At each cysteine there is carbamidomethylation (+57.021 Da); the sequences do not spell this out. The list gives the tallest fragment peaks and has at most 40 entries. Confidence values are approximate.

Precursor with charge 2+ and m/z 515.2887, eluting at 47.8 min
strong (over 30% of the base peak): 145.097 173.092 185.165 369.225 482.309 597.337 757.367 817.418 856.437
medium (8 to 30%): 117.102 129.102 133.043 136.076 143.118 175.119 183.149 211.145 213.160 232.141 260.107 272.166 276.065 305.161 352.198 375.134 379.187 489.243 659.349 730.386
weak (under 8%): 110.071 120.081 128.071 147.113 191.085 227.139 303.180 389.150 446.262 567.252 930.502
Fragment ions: y(1) = 175.119, y(2) = 303.180, y(4) = 489.243, y(6) = 659.349, y(7) = 730.386, y(8) = 817.418, y(9) = 930.502, b(2) = 213.160, a(2) = 185.165
Proposed sequence: VLSAGLGEQR (very high)
Monoisotopic mass: 1028.5615 Da; Error: +1.3 ppm; Matched intensity: 19%; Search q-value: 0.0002
Looks chimeric with: TAVCDIPPR, charge 2, m/z 514.76; its peaks: b(2) = 173.092, y(3) = 369.225, y(4) = 482.309, y(5) = 597.337, y(6) = 757.367, y(7) = 856.437

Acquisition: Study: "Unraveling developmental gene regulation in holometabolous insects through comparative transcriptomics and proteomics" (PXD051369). Sample species: Bombyx mori. Sample details: material: whole animal; time: egg, freshly laid (white); stage: egg. Enzyme used for proteolysis: trypsin. Run on Orbitrap Exploris 480, fragmented with HCD.